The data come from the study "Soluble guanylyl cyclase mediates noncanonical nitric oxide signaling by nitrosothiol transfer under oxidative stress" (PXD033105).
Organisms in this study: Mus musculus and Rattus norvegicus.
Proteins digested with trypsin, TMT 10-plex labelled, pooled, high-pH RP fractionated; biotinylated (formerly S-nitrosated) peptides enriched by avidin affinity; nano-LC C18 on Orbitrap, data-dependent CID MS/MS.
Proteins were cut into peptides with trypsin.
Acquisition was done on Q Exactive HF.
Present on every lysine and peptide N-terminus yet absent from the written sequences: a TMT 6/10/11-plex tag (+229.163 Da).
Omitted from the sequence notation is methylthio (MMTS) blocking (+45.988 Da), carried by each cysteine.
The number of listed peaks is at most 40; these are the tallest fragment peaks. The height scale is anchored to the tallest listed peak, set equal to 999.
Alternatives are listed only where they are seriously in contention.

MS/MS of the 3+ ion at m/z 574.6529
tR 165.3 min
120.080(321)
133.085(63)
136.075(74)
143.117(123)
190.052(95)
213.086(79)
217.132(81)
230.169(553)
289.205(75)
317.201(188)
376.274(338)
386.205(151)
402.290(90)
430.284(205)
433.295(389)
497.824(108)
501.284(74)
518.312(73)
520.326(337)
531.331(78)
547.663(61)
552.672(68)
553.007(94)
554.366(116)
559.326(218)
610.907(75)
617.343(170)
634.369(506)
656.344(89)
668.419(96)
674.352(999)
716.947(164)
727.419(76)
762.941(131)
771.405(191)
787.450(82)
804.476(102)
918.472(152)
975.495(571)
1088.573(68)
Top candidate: SLEDPFGINSGK
Reliability: 0.99
Elemental formula: C71[13C]8H126N16[15N]2O24
Error: -1.9 ppm
Explained intensity: 77%
Source protein: Integrin alpha-1 (Itga1, P18614)
Precursor neutral mass: 1720.937 Da
Order not shown by the fragments: none
What each peak is: 120.080 is immonium F | 213.086 is internal DP | 230.169 is cleaved tag | 289.205 is a1 | 317.201 is b1 | 376.274 is y1 | 402.290 is a2 | 430.284 is b2 | 433.295 is y2 | 520.326 is y3 | 531.331 is a3 | 559.326 is b3 | 617.343 is y4-NH3 | 634.369 is y4 | 656.344 is b4-H2O | 674.352 is b4 | 771.405 is b5 | 787.450 is y6-NH3 | 804.476 is y6 | 918.472 is b6 | 975.495 is b7 | 1088.573 is b8